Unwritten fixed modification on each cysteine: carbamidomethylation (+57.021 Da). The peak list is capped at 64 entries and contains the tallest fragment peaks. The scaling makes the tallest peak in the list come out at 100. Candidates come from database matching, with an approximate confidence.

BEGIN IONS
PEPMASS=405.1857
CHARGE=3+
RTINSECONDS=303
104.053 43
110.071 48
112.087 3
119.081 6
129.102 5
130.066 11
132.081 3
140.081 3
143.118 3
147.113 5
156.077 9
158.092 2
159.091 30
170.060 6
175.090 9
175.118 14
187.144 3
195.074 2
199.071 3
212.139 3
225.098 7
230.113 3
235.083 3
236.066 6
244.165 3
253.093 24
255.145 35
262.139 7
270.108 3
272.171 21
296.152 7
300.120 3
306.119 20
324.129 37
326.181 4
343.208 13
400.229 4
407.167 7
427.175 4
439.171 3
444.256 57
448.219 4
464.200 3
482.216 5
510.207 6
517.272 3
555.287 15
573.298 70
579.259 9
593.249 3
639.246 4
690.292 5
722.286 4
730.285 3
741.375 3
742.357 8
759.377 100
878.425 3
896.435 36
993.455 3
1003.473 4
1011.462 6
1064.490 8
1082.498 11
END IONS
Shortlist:
  MADHWETAPR [99%]
Calculated monoisotopic mass: 1212.5346 Da
Error: +0.6 ppm
Share of listed intensity explained: 77%
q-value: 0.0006
Observed mass: 1212.535 Da
Ions assigned:
- 104.053: Imm-M
- 110.071: Imm-H
- 112.087: Imm-R-NH3
- 158.092: y1-NH3
- 159.091: Imm-W
- 175.090: a2
- 175.118: y1
- 225.098: internal DH-CO
- 253.093: internal DH
- 255.145: y2-NH3
- 272.171: y2
- 324.129: internal ADH
- 326.181: y3-NH3
- 343.208: y3
- 439.171: internal DHW
- 444.256: y4
- 510.207: internal ADHW
- 555.287: y5-H2O
- 573.298: y5
- 742.357: y6-NH3
- 759.377: y6
- 878.425: y7-H2O
- 896.435: y7
- 993.455: y8-H2O
- 1011.462: y8
- 1064.490: y9-H2O
- 1082.498: y9

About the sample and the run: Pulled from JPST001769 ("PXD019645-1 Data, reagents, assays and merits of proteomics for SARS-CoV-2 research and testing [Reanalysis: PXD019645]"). Proteins were digested with trypsin. Data acquired on Orbitrap Fusion Lumos.